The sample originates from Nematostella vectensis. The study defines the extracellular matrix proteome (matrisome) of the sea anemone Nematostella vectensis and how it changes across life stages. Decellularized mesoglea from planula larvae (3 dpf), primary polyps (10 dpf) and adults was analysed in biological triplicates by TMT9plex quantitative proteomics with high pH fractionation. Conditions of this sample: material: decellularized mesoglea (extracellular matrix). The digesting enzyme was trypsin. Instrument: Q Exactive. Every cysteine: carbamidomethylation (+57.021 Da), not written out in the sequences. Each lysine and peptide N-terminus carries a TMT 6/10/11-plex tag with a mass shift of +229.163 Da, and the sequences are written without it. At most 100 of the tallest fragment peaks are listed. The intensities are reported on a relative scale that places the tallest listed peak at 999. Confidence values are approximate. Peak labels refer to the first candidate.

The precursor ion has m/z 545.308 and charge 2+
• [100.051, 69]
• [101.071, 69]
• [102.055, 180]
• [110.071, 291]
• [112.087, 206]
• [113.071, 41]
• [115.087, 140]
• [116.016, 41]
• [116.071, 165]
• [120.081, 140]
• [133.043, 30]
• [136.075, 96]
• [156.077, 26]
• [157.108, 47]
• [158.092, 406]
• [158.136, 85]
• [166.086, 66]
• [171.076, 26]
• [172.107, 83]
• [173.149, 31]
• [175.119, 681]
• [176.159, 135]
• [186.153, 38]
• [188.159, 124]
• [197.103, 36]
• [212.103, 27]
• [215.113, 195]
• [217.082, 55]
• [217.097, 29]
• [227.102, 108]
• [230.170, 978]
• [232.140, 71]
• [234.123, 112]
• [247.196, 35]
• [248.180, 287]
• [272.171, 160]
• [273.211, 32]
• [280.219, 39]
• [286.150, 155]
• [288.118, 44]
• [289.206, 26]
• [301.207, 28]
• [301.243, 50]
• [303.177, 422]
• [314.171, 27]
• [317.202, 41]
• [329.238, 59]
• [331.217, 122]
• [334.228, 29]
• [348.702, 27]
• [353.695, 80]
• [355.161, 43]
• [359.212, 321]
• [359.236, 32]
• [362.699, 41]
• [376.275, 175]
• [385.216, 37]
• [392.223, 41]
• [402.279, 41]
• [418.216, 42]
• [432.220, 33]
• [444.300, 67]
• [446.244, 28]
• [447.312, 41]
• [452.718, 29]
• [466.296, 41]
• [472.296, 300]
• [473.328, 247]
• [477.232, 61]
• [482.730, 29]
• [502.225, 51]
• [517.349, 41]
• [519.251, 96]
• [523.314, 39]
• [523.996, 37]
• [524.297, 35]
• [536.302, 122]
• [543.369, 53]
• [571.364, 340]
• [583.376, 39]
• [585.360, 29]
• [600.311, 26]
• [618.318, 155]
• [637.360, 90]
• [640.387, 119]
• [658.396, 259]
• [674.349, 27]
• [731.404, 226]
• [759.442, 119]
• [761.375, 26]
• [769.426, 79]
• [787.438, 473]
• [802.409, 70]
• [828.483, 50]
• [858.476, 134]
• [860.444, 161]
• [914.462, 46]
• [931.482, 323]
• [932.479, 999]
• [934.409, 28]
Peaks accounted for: y1 (175.119), y2 (232.140), y3 (303.177), y4 (432.220), y5 (519.251), y6 (618.318), y7 (731.404), b1 (359.212), b2 (472.296), b3 (571.364), b4 (658.396), b5 (787.438), b6 (858.476), y1-H2O (157.108), y1-NH3 (158.092), y2-NH3 (215.113), y3-NH3 (286.150), y5-NH3 (502.225), y6-H2O (600.311), b4-H2O (640.387), b5-H2O (769.426), a1 (331.217), a2 (444.300), a3 (543.369), a5 (759.442), precursor-H2O++ (536.302), internal SEA (288.118), imm E (102.055), imm R-NH3 (112.087), cleaved tag (230.170)
Best hit: ELVSEAGR
P(correct): 99%
Modified residues: only the fixed ones
Theoretical neutral mass: 1088.6029 Da
Matched intensity: 52%
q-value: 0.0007
Species: Nematostella vectensis
Order not shown by the fragments: none